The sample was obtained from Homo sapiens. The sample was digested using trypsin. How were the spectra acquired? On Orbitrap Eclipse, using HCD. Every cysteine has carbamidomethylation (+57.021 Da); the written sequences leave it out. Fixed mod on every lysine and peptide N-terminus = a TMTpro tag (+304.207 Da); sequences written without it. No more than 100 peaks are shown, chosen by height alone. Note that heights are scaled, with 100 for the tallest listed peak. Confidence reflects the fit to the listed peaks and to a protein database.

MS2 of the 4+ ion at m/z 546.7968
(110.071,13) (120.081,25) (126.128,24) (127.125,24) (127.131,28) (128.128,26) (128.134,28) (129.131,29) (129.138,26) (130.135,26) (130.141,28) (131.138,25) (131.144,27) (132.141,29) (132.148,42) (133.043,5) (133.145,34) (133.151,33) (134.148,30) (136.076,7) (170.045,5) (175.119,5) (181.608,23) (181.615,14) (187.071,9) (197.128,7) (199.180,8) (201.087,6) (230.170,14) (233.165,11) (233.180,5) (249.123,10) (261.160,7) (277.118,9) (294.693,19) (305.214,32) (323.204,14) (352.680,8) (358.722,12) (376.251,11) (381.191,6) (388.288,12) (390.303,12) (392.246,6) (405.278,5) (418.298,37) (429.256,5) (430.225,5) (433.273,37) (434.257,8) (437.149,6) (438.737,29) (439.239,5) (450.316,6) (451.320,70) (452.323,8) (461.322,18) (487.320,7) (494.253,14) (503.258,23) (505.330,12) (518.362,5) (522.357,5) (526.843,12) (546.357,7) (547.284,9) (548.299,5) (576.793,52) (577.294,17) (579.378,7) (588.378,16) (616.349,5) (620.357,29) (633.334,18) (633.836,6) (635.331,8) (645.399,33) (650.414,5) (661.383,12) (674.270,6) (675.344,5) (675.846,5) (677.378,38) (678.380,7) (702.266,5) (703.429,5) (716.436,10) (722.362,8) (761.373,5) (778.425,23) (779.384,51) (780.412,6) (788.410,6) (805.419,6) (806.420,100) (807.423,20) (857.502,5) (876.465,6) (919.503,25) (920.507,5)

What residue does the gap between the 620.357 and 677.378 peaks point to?
Here the gap is 57.021, a match for glycine (G) with its residue mass of 57.021.

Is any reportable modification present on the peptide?
No.

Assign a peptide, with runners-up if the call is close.
LSDGELLFECAGHK
Assignment confidence: 99%
Next best: none close

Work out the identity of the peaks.
* 110.071 = immonium H
* 120.081 = immonium F
* 126.128 = reporter
* 127.125 = reporter
* 127.131 = reporter
* 128.128 = reporter
* 128.134 = reporter
* 129.131 = reporter
* 129.138 = reporter
* 130.135 = reporter
* 130.141 = reporter
* 131.138 = reporter
* 131.144 = reporter
* 132.141 = reporter
* 132.148 = reporter
* 133.043 = immonium C(cam)
* 133.145 = reporter
* 133.151 = reporter
* 134.148 = reporter
* 187.071 = internal GE
* 233.165 = internal LF-CO
* 249.123 = internal FE-CO
* 261.160 = internal LF
* 277.118 = internal FE
* 294.693 = y2(2+)
* 305.214 = cleaved tag
* 323.204 = y3(2+)
* 358.722 = y4(2+)
* 390.303 = a1
* 418.298 = b1
* 430.225 = y5-NH3(2+)
* 437.149 = internal FEC
* 438.737 = y5(2+)
* 439.239 = y5(2+) isotope
* 451.320 = y1
* 452.323 = y1 isotope
* 487.320 = b2-H2O
* 494.253 = y6-H2O(2+)
* 503.258 = y6(2+)
* 505.330 = b2
* 576.793 = y7(2+)
* 577.294 = y7(2+) isotope
* 588.378 = y2
* 620.357 = b3
* 633.334 = y8(2+)
* 633.836 = y8(2+) isotope
* 645.399 = y3
* 677.378 = b4
* 678.380 = b4 isotope
* 716.436 = y4
* 778.425 = a5
* 788.410 = b5-H2O
* 806.420 = b5
* 807.423 = b5 isotope
* 876.465 = y5
* 919.503 = b6
* 920.507 = b6 isotope